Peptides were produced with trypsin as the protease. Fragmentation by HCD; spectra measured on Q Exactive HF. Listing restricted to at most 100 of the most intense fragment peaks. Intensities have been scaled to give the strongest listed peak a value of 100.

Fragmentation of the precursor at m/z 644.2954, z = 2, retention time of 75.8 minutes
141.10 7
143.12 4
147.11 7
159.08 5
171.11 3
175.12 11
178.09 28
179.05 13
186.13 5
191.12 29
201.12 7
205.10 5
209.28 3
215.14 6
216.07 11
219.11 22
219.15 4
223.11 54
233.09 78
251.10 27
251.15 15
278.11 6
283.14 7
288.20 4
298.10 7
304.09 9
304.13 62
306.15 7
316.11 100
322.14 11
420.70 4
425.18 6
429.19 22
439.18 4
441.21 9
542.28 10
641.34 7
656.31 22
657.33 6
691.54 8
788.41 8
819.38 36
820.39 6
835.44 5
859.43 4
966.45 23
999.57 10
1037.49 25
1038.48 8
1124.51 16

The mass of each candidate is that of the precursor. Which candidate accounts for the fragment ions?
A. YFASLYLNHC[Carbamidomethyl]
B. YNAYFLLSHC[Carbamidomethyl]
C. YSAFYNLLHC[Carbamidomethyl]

C fits best.

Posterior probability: 0.99
Marked peaks: y1 = 179.05, y2 = 316.11, y3 = 429.19, y4 = 542.28, y5 = 656.31, y6 = 819.38, y7 = 966.45, y8 = 1037.49, y9 = 1124.51, b2 = 251.10, b3 = 322.14, y2-H2O = 298.10, b2-H2O = 233.09, b3-H2O = 304.13, a2 = 223.11, int. SA = 159.08, int. AF-CO = 191.12, int. AF = 219.11, int. LH = 251.15, int. YN = 278.11, int. SAF = 306.15, int. FYN = 425.18